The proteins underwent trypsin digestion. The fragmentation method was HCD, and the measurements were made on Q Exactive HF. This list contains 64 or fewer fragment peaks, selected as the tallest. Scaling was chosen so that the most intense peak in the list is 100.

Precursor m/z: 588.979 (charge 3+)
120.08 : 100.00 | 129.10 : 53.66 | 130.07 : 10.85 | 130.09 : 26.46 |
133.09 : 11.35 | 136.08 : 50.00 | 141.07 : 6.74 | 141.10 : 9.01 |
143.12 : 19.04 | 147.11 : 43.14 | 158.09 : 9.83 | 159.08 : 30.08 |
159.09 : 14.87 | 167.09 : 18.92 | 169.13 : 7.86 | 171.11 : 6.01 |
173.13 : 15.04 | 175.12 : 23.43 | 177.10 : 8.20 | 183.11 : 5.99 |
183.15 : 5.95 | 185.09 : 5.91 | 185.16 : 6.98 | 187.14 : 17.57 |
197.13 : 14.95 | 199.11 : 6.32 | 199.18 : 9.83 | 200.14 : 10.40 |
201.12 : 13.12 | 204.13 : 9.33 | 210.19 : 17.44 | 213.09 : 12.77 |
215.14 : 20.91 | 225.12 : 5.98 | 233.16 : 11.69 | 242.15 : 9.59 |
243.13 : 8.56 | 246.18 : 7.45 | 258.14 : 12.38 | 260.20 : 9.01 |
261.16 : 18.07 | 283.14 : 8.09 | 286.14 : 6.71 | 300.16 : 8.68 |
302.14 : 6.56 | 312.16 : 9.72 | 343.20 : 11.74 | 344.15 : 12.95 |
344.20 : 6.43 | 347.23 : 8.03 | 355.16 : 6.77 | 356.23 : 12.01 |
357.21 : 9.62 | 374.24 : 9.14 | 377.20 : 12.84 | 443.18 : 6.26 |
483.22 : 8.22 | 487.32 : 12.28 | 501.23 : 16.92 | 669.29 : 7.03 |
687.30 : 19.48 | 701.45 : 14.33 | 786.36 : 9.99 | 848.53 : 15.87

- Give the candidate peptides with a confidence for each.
  SPTSQE(+57.02)VMFLTIQVK
Confidence: 90%

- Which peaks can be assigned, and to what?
  120.08: imm. F, 129.10: y1-H2O, 130.09: y1-NH3, 147.11: y1, 185.09: b2, 246.18: y2, 258.14: a3, 286.14: b3, 343.20: TIQ internal, 355.16: b4-H2O, 356.23: y3-H2O, 357.21: y3-NH3, 374.24: y3, 483.22: b5-H2O, 487.32: y4, 501.23: b5, 669.29: b6-H2O, 687.30: b6, 701.45: y6, 786.36: b7, 848.53: y7

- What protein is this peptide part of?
  Alpha-2-macroglobulin (A2M, Q7SIH1, Bos taurus), residues 94 to 108.